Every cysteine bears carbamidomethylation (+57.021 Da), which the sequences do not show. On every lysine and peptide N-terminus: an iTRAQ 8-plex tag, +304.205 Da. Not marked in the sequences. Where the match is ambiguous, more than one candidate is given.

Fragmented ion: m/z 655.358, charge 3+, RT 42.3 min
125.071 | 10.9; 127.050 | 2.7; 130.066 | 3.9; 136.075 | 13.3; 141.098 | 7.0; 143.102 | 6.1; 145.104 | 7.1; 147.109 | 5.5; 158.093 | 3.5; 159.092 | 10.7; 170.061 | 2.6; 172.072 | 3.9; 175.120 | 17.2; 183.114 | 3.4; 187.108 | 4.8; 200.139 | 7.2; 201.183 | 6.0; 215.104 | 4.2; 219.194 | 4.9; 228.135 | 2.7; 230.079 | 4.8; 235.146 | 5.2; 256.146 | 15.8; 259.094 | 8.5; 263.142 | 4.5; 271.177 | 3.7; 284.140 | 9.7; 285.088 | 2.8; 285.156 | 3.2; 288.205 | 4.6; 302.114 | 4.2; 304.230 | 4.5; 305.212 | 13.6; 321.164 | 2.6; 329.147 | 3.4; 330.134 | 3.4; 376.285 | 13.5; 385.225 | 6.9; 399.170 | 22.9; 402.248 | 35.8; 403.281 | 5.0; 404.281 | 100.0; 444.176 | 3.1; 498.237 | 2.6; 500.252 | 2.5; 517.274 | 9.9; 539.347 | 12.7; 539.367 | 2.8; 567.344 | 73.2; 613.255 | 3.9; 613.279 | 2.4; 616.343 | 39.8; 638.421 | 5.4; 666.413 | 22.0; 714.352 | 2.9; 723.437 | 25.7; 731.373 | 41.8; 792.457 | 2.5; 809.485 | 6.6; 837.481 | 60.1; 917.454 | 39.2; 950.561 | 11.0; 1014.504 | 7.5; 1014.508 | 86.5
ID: VYVGNLPWDVDNIR (prob. 99%)
Elemental formula: C83[13C]7H138N23[15N]O25 | Calculated monoisotopic mass: 1963.0470 Da | Neutral mass: 1963.052 Da
Annotation:
136.075,immonium Y
158.093,y1-NH3
159.092,immonium W
172.072,internal GN
175.120,y1
187.108,internal DV-CO
200.139,internal NL-CO
215.104,internal DV
228.135,internal NL
230.079,internal DN
235.146,internal YV-CO
256.146,internal PW-CO
263.142,internal YV
271.177,y2-NH3
284.140,internal PW
285.156,internal GNL
288.205,y2
302.114,internal WD
305.212,tag ion
329.147,internal VDN
376.285,a1
385.225,y3-NH3
399.170,internal PWD
402.248,y3
404.281,b1
444.176,internal DVDN
498.237,internal PWDV
500.252,y4-NH3
517.274,y4
539.347,a2
567.344,b2
616.343,y5
638.421,a3
666.413,b3
714.352,y6-NH3
723.437,b4
731.373,y6
809.485,a5
837.481,b5
917.454,y7
950.561,b6
1014.504,y8

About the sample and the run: The sample was obtained from Arachis hypogaea. The sample: run type: fraction series; material: shell; extract: high-pH reversed-phase peptide fraction; itraq channels: mixed treatment conditions. Enzymatic digestion was performed using trypsin. For these measurements the instrument was TripleTOF 5600.